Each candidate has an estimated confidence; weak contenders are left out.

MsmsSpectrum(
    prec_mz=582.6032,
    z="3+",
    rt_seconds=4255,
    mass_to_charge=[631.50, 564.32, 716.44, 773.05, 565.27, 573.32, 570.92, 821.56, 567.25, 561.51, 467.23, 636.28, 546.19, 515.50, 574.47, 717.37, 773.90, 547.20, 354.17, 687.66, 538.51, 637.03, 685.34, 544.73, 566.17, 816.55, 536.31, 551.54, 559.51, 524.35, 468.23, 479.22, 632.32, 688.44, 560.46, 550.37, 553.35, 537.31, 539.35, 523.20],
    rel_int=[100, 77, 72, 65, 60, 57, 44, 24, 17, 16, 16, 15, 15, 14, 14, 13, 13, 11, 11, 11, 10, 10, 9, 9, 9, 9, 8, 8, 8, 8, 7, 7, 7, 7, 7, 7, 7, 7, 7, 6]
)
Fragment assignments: y9 2+ = 515.50, y12 2+ = 716.44, y13 2+ = 773.05, y14 2+ = 816.55, y14 3+ = 544.73, y5-H2O = 523.20, y11 2+ or y6-H2O = 636.28
Top hit: NSLC[Carbamidomethyl]IENSC[Propionamide]IAAHDK
Probability correct: 35%
Next best: none found
Observed mass: 1744.788 Da

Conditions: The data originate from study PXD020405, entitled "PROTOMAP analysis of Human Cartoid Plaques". Taxonomy: Homo sapiens. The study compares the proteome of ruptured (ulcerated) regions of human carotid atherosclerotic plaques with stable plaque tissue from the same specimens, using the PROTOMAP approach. Experimental condition: material: carotid atherosclerotic plaque tissue; clinical group: carotid atherosclerosis; method: SDS-PAGE in-gel tryptic digest, label-free LC-MS/MS; fraction: gel band 8. For digestion, trypsin was used. Ion dissociation was performed by CID. The fragment scans are low resolution (about ±0.5 m/z).